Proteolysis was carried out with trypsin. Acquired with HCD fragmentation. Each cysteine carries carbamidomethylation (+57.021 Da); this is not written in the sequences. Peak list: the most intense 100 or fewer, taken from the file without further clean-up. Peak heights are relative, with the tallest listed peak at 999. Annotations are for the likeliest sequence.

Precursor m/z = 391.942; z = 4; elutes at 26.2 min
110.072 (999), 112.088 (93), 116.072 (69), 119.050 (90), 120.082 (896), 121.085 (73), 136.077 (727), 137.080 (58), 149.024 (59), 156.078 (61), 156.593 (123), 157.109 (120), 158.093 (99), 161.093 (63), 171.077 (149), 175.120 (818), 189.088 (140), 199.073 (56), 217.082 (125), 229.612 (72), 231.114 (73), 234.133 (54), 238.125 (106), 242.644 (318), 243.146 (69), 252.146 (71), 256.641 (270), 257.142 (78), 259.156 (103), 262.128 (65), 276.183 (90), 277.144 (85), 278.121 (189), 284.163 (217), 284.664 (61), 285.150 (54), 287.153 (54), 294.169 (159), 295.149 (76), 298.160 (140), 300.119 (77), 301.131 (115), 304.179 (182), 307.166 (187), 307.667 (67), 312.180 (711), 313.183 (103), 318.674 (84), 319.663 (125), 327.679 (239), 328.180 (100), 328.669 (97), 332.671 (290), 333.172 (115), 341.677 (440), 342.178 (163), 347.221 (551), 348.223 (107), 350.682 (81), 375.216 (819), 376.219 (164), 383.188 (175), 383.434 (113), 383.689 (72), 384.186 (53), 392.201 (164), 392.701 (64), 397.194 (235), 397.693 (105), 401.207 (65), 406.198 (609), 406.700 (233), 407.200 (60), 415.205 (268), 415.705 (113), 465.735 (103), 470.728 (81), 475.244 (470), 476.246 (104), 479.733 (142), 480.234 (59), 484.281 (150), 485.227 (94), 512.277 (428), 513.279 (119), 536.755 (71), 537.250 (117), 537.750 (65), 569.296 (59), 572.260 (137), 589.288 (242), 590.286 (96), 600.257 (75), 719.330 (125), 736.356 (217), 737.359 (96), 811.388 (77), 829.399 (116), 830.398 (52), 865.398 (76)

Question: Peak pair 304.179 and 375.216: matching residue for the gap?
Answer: The gap amounts to 71.037; the matching residue is alanine (A) at residue mass 71.037.

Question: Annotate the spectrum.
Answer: 175.120 y1 +R | 312.180 y2 +H | 156.593 y2 2+ | 475.244 y3 +Y | 238.125 y3 2+ | 589.288 y4 +N | 295.149 y4 2+ | 736.356 y5 +F | 865.398 y6 +E | 304.179 b2 +RF | 375.216 b3 +A | 512.277 b4 +H | 256.641 b4 2+ | 307.166 b5 2+ +T | 350.682 b6 2+ +S | 829.399 b7 +E | 415.205 b7 2+ | 157.109 y1-H2O | 158.093 y1-NH3 | 294.169 y2-H2O | 229.612 y3-NH3 2+ | 572.260 y4-NH3 | 719.330 y5-NH3 | 287.153 b2-NH3 | 298.160 b5-H2O 2+ | 341.677 b6-H2O 2+ | 811.388 b7-H2O | 406.198 b7-H2O 2+ | 479.733 b8-H2O 2+ | 536.755 b9-H2O 2+ | 537.250 b9-NH3 2+ | 276.183 a2 | 347.221 a3 | 484.281 a4 | 161.093 int(TS-CO) | 171.077 int(TS-H2O) | 189.088 int(TS) | 199.073 int(SE-H2O) | 217.082 int(SE) | 301.131 int(YH) | 110.072 imm H | 112.088 imm R-NH3 | 120.082 imm F | 136.077 imm Y | 121.085 imm F 13C | 137.080 imm Y 13C | 257.142 b4 2+ 13C | 307.667 b5 2+ 13C | 313.183 y2 13C | 342.178 b6-H2O 2+ 13C | 348.223 a3 13C | 376.219 b3 13C | 406.700 b7-H2O 2+ 13C | 407.200 b7-H2O 2+ 13C2 | 415.705 b7 2+ 13C | 476.246 y3 13C | 480.234 b8-H2O 2+ 13C | 513.279 b4 13C | 537.750 b9-NH3 2+ 13C | 590.286 y4 13C | 737.359 y5 13C | 830.398 b7 13C

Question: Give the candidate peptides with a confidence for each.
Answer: RFAHTSEFNYHR [very strong]

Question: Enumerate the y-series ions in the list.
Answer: y1, y2, y3, y4, y5 and y6.

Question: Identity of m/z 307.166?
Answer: It is b5 2+ at m/z 307.166: the first 5 residues (RFAHT), charge 2+.